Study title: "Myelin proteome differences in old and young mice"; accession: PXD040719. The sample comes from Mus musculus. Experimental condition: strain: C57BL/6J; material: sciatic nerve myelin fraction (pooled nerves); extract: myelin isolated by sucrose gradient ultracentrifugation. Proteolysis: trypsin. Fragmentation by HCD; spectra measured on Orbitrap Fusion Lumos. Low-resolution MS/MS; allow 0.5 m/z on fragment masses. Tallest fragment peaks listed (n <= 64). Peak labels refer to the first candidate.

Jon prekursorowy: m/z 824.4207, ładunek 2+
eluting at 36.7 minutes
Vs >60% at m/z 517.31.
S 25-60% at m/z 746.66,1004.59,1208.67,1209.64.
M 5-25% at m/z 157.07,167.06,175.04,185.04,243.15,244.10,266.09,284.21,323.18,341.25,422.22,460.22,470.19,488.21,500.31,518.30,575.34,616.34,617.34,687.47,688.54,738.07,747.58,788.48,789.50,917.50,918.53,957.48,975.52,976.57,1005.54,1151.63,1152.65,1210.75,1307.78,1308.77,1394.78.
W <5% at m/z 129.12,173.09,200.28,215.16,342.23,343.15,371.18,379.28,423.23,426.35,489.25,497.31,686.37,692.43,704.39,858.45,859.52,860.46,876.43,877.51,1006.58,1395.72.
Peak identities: 175.04 -> y1 | 517.31 -> y5 | 616.34 -> y6 | 687.47 -> y7 | 788.48 -> y8 | 917.50 -> y9 | 1004.59 -> y10 | 1151.63 -> y11 | 1208.67 -> y12 | 1307.78 -> y13 | 1394.78 -> y14 | 746.66 -> y15(2+) | 157.07 -> b1 | 341.25 -> b3 | 497.31 -> b5 | 860.46 -> b8 | 500.31 -> y5-NH3 | 323.18 -> b3-H2O | 422.22 -> b4-H2O | 129.12 -> a1 | 518.30 -> y5 13C | 617.34 -> y6 13C | 688.54 -> y7 13C | 789.50 -> y8 13C | 918.53 -> y9 13C | 1005.54 -> y10 13C | 1152.65 -> y11 13C | 1209.64 -> y12 13C | 1308.77 -> y13 13C | 1395.72 -> y14 13C
Candidate: [+43.0058]-LPSVGFSETAVPGSTR
How sure: highly likely, 90%
Mods: carbamylation on the N-terminus; Formula: C71H114N20O25; Calculated mass: 1646.8264 Da; Precursor error: +0.3 ppm; Cleavages seen: 12 of 15; Organism: Mus musculus; Stretches of unproven order: P12-T15